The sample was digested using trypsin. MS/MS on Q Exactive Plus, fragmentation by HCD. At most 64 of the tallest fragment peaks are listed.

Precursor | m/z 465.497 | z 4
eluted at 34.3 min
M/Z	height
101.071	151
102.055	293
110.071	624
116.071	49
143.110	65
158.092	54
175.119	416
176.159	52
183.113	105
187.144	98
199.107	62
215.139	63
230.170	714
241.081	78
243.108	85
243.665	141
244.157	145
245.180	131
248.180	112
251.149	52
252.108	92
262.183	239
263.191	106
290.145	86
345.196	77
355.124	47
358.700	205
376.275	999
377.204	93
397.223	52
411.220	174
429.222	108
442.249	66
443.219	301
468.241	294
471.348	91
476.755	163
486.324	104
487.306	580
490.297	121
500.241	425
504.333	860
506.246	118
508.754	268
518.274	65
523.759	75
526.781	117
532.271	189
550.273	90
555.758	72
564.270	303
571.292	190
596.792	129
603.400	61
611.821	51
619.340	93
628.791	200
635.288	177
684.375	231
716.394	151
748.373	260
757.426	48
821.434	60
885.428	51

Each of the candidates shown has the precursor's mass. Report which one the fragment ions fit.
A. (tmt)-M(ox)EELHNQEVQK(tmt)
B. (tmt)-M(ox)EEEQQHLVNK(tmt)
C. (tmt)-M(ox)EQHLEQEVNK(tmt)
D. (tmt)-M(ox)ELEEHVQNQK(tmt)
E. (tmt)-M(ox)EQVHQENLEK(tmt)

It is A, (tmt)-M(ox)EELHNQEVQK(tmt). How many b and y ions does each candidate match? 12 for A, 4 for B, 3 for C, 6 for D and 4 for E.

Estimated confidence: firm, 99%
Peak labels: 376.28 is y1+, 504.33 is y2+, 230.17 is whole tag, 110.07 is immonium H, 487.31 is y2-NH3+, 500.24 is b6++, 564.27 is b7++, 443.22 is b5++, 102.06 is immonium E, 748.37 is b4+, 684.38 is b4-CH4SO+, 628.79 is b8++, 571.29 is b3-CH4SO+, 635.29 is b3+, 101.07 is immonium Q, 244.16 is y2-NH3++, 506.25 is b2+, 486.32 is y2-H2O+, 377.20 is b1+, 252.11 is internal HN, 243.11 is internal NQ, 555.76 is b7-NH3++, 442.25 is b2-CH4SO+, 603.40 is y3+, 821.43 is b5-CH4SO+, 251.15 is internal LH, 885.43 is b5+